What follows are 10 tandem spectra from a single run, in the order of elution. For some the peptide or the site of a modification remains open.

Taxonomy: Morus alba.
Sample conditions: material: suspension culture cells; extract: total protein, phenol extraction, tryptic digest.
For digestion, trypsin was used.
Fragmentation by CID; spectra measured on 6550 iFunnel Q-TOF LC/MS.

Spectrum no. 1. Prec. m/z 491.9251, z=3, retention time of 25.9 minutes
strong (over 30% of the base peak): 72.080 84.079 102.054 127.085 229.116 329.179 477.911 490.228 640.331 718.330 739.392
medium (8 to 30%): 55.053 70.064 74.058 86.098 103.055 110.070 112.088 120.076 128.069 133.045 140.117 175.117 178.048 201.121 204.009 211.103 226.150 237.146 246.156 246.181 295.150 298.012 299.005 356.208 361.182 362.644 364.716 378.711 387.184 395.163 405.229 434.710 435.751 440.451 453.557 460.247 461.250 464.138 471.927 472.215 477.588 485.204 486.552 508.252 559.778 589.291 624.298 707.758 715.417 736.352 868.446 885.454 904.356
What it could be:
1. KEEVK(+43.01)VEVEEGR, more likely than not
2. K(+43.01)EEVKVEVEEGR, less likely
The peaks do not settle the modification site.
Peak annotations (best match): 175.117 is y1 | 361.182 is y3 | 490.228 is y4 | 589.291 is y5 | 295.150 is y5^2 | 718.330 is y6 | 387.184 is b3 | 329.179 is b5^2 | 378.711 is b6^2 | 885.454 is b7 | 472.215 is y4-H2O | 640.331 is b5-NH3 | 739.392 is b6-NH3 | 868.446 is b7-NH3 | 72.080 is imm V | 84.079 is imm K-NH3 | 102.054 is imm E

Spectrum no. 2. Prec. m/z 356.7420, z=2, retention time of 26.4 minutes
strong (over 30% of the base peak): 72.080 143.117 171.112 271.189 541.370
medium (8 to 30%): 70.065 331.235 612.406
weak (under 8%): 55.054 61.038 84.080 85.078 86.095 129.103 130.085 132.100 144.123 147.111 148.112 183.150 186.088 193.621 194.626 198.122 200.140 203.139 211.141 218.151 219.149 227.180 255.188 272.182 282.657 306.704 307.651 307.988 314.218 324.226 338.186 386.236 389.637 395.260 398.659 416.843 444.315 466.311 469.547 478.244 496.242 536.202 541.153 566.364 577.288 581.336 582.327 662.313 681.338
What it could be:
1. VAPIIAK as its M+1 isotope, almost certain
Peak annotations: 147.111 is y1 | 218.151 is y2 | 331.235 is y3 | 444.315 is y4 | 541.370 is y5 | 271.189 is y5^2 | 612.406 is y6 | 306.704 is y6^2 | 171.112 is b2 | 129.103 is y1-H2O | 130.085 is y1-NH3 | 200.140 is y2-H2O | 143.117 is a2 | 324.226 is PII internal | 70.065 is imm P | 72.080 is imm V | 84.080 is imm K-NH3 | 86.095 is imm L/I

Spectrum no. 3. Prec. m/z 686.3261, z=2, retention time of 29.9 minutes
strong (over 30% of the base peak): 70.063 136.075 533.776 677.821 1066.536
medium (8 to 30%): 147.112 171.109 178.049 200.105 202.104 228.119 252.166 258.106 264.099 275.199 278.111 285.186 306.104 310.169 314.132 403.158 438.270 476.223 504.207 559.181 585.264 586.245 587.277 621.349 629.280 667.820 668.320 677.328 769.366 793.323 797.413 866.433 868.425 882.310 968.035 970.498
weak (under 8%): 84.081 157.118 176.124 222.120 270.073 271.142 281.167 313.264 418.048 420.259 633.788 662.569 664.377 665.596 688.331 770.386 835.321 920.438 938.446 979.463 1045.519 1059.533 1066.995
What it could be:
1. (+27.99)-NYPTVSEDYKK, highly likely
Peak annotations: 147.112 is y1 | 438.270 is y3 | 769.366 is y6 | 868.425 is y7 | 1066.536 is y9 | 533.776 is y9^2 | 306.104 is b2 | 403.158 is b3 | 504.207 is b4 | 420.259 is y3-H2O | 585.264 is b5-H2O | 586.245 is b5-NH3 | 278.111 is a2 | 677.328 is parent-H2O^2 | 677.821 is parent-NH3^2 | 70.063 is imm P | 84.081 is imm K-NH3 | 136.075 is imm Y

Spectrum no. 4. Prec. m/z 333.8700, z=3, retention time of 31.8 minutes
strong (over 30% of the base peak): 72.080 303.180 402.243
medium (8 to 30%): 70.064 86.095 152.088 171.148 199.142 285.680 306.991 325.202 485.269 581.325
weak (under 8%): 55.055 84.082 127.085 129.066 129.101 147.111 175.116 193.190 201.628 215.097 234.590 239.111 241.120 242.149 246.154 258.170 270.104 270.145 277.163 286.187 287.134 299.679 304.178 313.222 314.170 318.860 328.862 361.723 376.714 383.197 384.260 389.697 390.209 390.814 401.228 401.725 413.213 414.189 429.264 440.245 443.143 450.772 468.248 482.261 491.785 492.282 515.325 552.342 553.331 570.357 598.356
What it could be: unknown

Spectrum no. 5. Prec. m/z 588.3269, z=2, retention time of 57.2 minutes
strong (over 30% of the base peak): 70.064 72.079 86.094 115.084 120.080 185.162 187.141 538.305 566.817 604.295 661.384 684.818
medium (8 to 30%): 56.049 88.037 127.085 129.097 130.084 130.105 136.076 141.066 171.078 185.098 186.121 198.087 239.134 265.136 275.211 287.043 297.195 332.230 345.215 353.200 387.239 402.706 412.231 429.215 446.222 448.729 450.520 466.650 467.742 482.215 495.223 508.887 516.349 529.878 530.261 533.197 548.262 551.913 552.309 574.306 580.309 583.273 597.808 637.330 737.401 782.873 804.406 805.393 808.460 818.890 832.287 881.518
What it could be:
1. (+43.01)-GPGLFSEIGKK, about even
Peak annotations: 275.211 is y2 | 332.230 is y3 | 661.384 is y6 | 808.460 is y7 | 538.305 is y10^2 | 198.087 is b2 | 130.084 is y1-NH3 | 70.064 is imm P | 86.094 is imm L/I | 120.080 is imm F

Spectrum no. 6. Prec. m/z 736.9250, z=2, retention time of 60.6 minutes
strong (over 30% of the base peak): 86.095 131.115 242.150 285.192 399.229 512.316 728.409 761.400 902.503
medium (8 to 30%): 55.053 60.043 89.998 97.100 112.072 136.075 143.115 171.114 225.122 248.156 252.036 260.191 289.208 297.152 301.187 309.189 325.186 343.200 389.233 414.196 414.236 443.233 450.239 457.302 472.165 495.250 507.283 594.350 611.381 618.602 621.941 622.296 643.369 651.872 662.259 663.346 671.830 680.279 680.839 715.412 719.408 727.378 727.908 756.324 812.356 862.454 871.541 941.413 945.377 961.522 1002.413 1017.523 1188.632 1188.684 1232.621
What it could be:
1. IK(+43.01)NLVTGDISELK, highly likely
2. (+43.01)-IKNLVTGDISELK, less likely
The peaks do not settle the modification site.
Peak annotations (best match): 260.191 is y2 | 389.233 is y3 | 761.400 is y7 | 862.454 is y8 | 961.522 is y9 | 1188.632 is y11 | 285.192 is b2 | 399.229 is b3 | 512.316 is b4 | 611.381 is b5 | 594.350 is b5-NH3 | 727.908 is parent-H2O^2 | 728.409 is parent-NH3^2 | 60.043 is imm S | 86.095 is imm L/I

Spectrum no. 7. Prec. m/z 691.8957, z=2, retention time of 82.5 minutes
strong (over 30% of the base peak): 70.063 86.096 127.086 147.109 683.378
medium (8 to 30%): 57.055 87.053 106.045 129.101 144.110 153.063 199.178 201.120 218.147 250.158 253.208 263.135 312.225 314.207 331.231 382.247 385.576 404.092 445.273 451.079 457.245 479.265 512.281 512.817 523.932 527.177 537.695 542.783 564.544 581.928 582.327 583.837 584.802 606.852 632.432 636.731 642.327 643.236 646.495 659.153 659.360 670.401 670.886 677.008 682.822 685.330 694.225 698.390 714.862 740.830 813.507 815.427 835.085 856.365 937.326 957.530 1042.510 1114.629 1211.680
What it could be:
1. K(+43.01)PLFFYVNLAK, more likely than not
2. (+43.01)-KPLFFYVNLAK, less likely
The peaks do not settle the modification site.
Peak annotations (best match): 147.109 is y1 | 218.147 is y2 | 331.231 is y3 | 445.273 is y4 | 1114.629 is y9 | 1211.680 is y10 | 382.247 is b3 | 129.101 is y1-H2O | 201.120 is y2-NH3 | 314.207 is y3-NH3 | 512.281 is b4-NH3 | 659.360 is b5-NH3 | 144.110 is a1 | 683.378 is parent-NH3^2 | 70.063 is imm P | 86.096 is imm L/I

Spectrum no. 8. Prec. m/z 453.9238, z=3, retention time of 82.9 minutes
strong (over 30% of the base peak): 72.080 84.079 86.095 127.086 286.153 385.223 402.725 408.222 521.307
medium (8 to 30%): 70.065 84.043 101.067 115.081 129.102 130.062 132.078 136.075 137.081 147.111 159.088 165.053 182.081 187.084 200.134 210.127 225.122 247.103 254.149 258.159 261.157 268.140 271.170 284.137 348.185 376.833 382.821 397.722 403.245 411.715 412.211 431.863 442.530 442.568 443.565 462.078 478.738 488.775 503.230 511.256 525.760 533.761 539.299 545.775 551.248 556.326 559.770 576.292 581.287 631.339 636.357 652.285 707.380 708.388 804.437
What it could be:
1. VWVK(+43.01)PWLNFK, highly likely
Peak annotations: 147.111 is y1 | 408.222 is y3 | 521.307 is y4 | 261.157 is y4^2 | 707.380 is y5 | 804.437 is y6 | 402.725 is y6^2 | 286.153 is b2 | 385.223 is b3 | 556.326 is b4 | 129.102 is y1-H2O | 268.140 is b2-H2O | 539.299 is b4-NH3 | 636.357 is b5-NH3 | 411.715 is b6-NH3^2 | 258.159 is a2 | 284.137 is PW internal | 70.065 is imm P | 72.080 is imm V | 84.079 is imm K-NH3 | 86.095 is imm L/I

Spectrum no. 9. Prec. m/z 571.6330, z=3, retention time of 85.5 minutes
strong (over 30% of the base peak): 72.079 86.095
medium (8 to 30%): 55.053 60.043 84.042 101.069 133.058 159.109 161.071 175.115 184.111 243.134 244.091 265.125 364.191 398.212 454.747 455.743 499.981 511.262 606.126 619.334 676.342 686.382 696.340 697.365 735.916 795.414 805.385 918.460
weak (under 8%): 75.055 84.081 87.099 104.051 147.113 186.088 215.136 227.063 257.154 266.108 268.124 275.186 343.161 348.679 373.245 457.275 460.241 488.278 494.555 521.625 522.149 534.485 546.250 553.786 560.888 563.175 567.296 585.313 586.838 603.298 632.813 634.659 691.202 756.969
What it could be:
1. (+27.99)-HVVFGQVLEGMDVVR, more likely than not
Peak annotations: 175.115 is y1 | 488.278 is y4 | 619.334 is y5 | 676.342 is y6 | 805.385 is y7 | 918.460 is y8 | 265.125 is b2 | 364.191 is b3 | 511.262 is b4 | 696.340 is b6 | 348.679 is b6^2 | 795.414 is b7 | 398.212 is b7^2 | 454.747 is b8^2 | 257.154 is y2-NH3 | 72.079 is imm V | 84.042 is imm E-H2O | 86.095 is imm L/I | 101.069 is imm Q | 104.051 is imm M | 87.099 is imm L/I iso1

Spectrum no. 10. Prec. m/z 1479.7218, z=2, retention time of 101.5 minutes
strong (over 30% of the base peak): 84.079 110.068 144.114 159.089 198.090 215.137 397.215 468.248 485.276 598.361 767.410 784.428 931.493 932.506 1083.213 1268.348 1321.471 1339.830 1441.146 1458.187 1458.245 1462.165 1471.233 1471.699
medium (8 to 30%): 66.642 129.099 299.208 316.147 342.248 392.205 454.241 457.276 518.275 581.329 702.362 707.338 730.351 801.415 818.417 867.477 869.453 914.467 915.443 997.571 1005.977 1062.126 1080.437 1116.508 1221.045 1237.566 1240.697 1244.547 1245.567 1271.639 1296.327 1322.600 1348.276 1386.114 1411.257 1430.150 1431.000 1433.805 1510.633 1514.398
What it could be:
1. K(+43.01)EIALWFPEGTVNWQSNAHPWIYE, about even
Peak annotations: 707.338 is y5 | 915.443 is y7 | 1116.508 is y9 | 1244.547 is y10 | 1237.566 is y20^2 | 485.276 is b4 | 598.361 is b5 | 784.428 is b6 | 931.493 is b7 | 397.215 is b3-NH3 | 468.248 is b4-NH3 | 581.329 is b5-NH3 | 767.410 is b6-NH3 | 914.467 is b7-NH3 | 144.114 is a1 | 457.276 is a4 | 518.275 is ALWF internal | 159.089 is imm W